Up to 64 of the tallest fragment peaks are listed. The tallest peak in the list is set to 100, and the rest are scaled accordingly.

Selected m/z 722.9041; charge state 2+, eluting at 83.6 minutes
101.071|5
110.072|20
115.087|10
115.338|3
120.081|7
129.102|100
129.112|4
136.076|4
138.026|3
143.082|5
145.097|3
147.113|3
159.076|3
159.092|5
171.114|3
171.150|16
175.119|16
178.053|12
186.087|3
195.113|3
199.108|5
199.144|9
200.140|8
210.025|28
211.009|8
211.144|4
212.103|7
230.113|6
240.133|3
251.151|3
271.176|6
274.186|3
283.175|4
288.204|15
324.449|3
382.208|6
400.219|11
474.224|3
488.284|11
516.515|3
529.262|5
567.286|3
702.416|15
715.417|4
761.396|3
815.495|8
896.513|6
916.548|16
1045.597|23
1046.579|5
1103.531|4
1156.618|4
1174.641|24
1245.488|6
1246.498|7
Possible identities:
#1 AAKEETLTLAELR 99%
Theoretical neutral mass: 1443.7933 Da; Precursor error: +0.2 ppm; Intensity explained: 35%; Bonds covered: 9 of 12; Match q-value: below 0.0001; Protein: Uncharacterized protein (LtaPh_1415400, A0A640KCN8)
Fragment ions:
175.12 y1
288.20 y2
488.28 y4
702.42 y6
815.50 y7
916.55 y8
1045.60 y9
1174.64 y10
143.08 b2
271.18 b3
400.22 b4
529.26 b5
1156.62 y10-H2O
382.21 b4-H2O
115.09 a2
129.11 immonium R

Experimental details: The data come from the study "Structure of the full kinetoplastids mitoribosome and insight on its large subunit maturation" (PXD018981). Organisms in this study: Leishmania tarentolae and Trypanosoma cruzi cruzi. Cryo-EM study of mitoribosomes purified from the kinetoplastid parasites Leishmania tarentolae and Trypanosoma cruzi. Proteomics of the purified mitoribosome samples identifies their protein composition. The two species are analysed separately, without a treatment comparison. Enzymatic digestion was performed using trypsin. Mass spectrometer: Q Exactive. Fragmentation method: HCD.